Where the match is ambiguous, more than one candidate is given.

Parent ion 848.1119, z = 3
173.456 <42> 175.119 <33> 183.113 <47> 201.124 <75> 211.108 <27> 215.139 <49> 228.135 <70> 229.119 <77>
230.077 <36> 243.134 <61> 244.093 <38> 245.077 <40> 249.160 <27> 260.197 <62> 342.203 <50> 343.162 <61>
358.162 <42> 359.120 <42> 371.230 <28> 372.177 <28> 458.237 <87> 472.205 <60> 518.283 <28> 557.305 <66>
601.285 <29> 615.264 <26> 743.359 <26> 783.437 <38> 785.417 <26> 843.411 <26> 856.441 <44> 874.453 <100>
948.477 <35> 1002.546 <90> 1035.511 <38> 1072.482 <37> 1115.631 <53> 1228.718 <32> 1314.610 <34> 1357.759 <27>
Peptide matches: {"LNDEIEDKDIEIIKNELEEIK": "99%"}
Elemental formula: C110H184N26O42
Mass error: +3.0 ppm
Explained intensity: 68%
Bonds covered: 11 of 20
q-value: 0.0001
Protein match: Uncharacterized protein (HMPREF0397_0296, D5RAR1)
Residues: 187-207
Precursor neutral mass: 2541.314 Da
Assigned peaks: 260.20 (y2); 518.28 (y4); 874.45 (y7); 1002.55 (y8); 1115.63 (y9); 1228.72 (y10); 1357.76 (y11); 228.14 (b2); 343.16 (b3); 472.21 (b4); 1072.48 (b9); 1314.61 (b11); 371.23 (y3-H2O); 856.44 (y7-H2O); 211.11 (b2-NH3); 201.12 (int. DI-CO); 215.14 (int. EI-CO); 229.12 (int. DI); 230.08 (int. ND); 243.13 (int. EI); 244.09 (int. NE); 245.08 (int. DE); 358.16 (int. DEI); 359.12 (int. NDE); 372.18 (int. EIE)

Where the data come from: Organism: Fusobacterium nucleatum subsp. nucleatum ATCC 23726. Proteins were subjected to digestion with trypsin. Spectra were recorded on Orbitrap Fusion using HCD fragmentation.